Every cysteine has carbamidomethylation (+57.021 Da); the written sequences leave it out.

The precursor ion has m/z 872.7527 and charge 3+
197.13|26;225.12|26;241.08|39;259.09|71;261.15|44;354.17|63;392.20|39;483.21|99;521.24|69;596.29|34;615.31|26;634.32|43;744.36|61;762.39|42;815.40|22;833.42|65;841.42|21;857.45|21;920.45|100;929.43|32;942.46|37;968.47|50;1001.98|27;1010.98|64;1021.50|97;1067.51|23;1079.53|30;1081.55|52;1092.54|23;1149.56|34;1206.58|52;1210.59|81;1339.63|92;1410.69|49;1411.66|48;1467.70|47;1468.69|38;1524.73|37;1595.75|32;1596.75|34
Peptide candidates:
1. ETVLSSWM(+15.99)AKFDAIYRGEEDPR: 45%
Fragment ions:
  1411.66 b12
  1467.70 y12
  1596.75 b14 isotope
  1149.56 b10
  1595.75 b14

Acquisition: The sample was obtained from Mus musculus. Sample conditions: material: tibialis anterior muscle (pooled); extract: diGly (K-ε-GG) ubiquitin remnant peptide enrichment. Proteolysis was carried out with trypsin. Instrument used: Orbitrap Fusion Lumos. Fragmentation used: HCD.